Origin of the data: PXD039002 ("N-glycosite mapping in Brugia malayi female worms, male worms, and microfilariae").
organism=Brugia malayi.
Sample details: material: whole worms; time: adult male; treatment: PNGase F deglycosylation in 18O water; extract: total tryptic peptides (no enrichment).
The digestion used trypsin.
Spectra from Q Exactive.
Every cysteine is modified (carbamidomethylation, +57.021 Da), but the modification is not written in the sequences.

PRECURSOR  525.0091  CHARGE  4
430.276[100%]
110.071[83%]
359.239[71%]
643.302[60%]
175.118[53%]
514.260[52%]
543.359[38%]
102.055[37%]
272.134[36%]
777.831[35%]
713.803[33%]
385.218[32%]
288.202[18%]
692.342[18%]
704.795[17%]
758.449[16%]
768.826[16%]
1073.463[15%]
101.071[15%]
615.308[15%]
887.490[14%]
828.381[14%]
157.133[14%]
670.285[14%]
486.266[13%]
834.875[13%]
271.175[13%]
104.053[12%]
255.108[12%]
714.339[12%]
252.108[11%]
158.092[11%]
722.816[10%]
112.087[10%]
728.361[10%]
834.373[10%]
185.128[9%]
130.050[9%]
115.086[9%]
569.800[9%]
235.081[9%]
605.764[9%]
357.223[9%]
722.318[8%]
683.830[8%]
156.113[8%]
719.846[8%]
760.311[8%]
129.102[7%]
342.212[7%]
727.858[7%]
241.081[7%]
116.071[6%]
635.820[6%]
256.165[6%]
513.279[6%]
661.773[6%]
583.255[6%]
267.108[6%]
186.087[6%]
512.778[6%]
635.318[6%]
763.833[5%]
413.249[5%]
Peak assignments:
m/z 175.118: y1
m/z 288.202: y2
m/z 359.239: y3
m/z 430.276: y4
m/z 543.359: y5
m/z 758.449: y7
m/z 887.490: y8
m/z 512.778: y9++
m/z 569.800: y10++
m/z 635.318: y11++
m/z 692.342: y12++
m/z 727.858: y13++
m/z 272.134: b2
m/z 385.218: b3
m/z 514.260: b4
m/z 643.302: b5
m/z 714.339: b6
m/z 828.381: b7
m/z 1073.463: b9
m/z 605.764: b10++
m/z 670.285: b11++
m/z 713.803: b12++
m/z 777.831: b13++
m/z 834.373: b14++
m/z 158.092: y1-NH3
m/z 271.175: y2-NH3
m/z 342.212: y3-NH3
m/z 413.249: y4-NH3
m/z 683.830: y12-NH3++
m/z 255.108: b2-NH3
m/z 661.773: b11-NH3++
m/z 704.795: b12-H2O++
m/z 768.826: b13-H2O++
m/z 357.223: a3
m/z 486.266: a4
m/z 615.308: a5
m/z 157.133: internal LA-CO
m/z 185.128: internal LA
m/z 186.087: internal AN
m/z 252.108: internal NH
m/z 256.165: internal LAA
m/z 267.108: internal HE
m/z 101.071: imm(Q)
m/z 102.055: imm(E)
m/z 104.053: imm(M)
m/z 110.071: imm(H)
m/z 112.087: imm(R-NH3)
m/z 513.279: y9++ isotope
m/z 635.820: y11++ isotope
m/z 728.361: y13++ isotope
m/z 834.875: b14++ isotope
Interpretation: RDIEEANMNHESQLAALR
Probability correct: 99%
Modified residues: none
Calculated monoisotopic mass: 2096.0069 Da
Mass error: +0.2 ppm
Intensity explained: 91%
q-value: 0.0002
Residues the ladder does not order: R1-D2